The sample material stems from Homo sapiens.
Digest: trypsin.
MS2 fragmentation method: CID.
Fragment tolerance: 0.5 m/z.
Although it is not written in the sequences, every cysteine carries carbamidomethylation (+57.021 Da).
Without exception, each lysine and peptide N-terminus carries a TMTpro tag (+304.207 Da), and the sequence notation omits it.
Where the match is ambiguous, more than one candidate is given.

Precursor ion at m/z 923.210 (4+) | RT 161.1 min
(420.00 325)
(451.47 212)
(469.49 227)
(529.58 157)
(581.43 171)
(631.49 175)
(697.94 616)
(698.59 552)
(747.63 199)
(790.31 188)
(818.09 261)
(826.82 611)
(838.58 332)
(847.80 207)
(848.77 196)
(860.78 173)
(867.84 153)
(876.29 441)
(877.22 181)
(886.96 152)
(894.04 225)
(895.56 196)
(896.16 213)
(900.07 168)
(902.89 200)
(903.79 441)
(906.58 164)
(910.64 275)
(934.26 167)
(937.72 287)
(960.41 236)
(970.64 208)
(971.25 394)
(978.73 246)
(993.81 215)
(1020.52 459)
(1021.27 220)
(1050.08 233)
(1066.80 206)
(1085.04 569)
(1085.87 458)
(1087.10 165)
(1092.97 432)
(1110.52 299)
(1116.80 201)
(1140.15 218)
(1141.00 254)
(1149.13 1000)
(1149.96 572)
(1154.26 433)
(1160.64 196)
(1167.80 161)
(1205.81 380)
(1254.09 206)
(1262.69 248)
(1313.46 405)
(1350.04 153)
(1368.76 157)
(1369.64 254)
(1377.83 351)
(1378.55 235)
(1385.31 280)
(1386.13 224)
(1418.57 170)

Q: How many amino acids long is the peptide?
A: It has 29 residues.

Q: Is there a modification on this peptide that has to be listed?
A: Yes: oxidation on M2.

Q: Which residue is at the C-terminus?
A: It is arginine (R).

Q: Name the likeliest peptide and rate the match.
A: EM[+15.9949]QEVETNLQEVVFDYLHATAYQNTALGR
ID confidence: 99%

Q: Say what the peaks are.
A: 631.49 = y6 | 790.31 = y14^2+ | 847.80 = y15^2+ | 970.64 = y17^2+ | 1020.52 = y18^2+ | 1085.04 = y19^2+ | 581.43 = b2 | 838.58 = b4 or y15-H2O^2+

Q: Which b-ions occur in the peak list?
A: b2.

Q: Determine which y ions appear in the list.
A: y6, y14, y15, y17, y18 and y19.